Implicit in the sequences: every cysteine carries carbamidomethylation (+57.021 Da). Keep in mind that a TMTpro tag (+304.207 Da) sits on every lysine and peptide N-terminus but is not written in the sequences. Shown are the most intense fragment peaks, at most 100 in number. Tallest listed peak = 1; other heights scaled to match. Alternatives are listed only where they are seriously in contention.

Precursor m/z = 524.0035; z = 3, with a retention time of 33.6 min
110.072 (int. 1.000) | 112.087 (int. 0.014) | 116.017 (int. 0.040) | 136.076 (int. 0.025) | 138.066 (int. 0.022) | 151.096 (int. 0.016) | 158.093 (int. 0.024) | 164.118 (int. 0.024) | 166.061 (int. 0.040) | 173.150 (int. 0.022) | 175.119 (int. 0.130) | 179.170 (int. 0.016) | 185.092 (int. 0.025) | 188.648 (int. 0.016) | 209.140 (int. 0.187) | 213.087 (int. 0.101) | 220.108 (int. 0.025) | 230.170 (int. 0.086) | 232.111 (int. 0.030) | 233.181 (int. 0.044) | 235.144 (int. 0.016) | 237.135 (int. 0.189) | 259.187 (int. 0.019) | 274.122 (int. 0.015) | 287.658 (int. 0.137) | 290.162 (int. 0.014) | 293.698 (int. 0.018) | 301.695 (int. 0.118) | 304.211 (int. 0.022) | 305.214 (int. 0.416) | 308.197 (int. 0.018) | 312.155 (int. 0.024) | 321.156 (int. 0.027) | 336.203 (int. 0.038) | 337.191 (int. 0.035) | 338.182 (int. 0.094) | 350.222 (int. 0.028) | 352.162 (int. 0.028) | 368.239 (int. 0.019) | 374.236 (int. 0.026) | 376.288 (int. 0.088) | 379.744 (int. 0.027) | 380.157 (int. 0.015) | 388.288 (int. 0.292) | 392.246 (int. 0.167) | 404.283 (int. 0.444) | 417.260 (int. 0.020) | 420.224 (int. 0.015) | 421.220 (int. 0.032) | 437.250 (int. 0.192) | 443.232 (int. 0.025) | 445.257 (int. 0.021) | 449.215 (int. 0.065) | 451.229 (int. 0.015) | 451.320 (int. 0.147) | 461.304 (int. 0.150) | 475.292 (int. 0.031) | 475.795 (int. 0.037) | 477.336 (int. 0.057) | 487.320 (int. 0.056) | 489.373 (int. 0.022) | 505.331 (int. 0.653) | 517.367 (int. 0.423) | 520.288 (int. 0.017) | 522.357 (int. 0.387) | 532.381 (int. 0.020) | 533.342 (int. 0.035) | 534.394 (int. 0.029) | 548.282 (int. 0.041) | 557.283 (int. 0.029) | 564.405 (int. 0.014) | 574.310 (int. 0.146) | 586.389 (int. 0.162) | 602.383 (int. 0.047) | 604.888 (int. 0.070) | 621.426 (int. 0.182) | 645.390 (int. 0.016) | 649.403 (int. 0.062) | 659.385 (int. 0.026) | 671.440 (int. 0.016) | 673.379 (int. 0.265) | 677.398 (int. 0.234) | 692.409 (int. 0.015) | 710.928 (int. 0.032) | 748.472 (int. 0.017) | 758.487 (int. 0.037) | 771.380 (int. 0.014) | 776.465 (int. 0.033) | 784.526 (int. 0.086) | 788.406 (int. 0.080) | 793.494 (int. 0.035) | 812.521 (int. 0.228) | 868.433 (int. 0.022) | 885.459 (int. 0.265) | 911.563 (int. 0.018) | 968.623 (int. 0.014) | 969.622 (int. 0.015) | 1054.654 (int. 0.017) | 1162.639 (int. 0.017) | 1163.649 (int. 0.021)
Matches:
  SLPPLHVAK (0.99)
Modified residues: only the fixed ones | Monoisotopic mass: 1568.9899 Da | Precursor error: -0.8 ppm | Intensity explained: 41% | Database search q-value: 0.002 | Source protein: Dynactin subunit 1 (DCTN1, Q14203) | Residues: 1125-1133 | Species: Homo sapiens | Order not shown by the fragments: P4-L5
Annotation:
110.07  imm H
305.21  intact tag
308.20  LPP internal
379.74  y4++
392.25  b1
445.26  PPLH internal
451.32  y1
475.29  b6++
475.80  b6++ M+1
477.34  a2
487.32  b2-H2O
505.33  b2
522.36  y2
533.34  y7++
602.38  b3
621.43  y3
758.49  y4
784.53  a5
812.52  b5
968.62  y6
969.62  y6 M+1

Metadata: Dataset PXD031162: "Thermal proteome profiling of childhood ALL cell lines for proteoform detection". The sample material stems from Homo sapiens. Digestion enzyme: trypsin. Spectra were acquired by HCD fragmentation; the instrument was Q Exactive HF.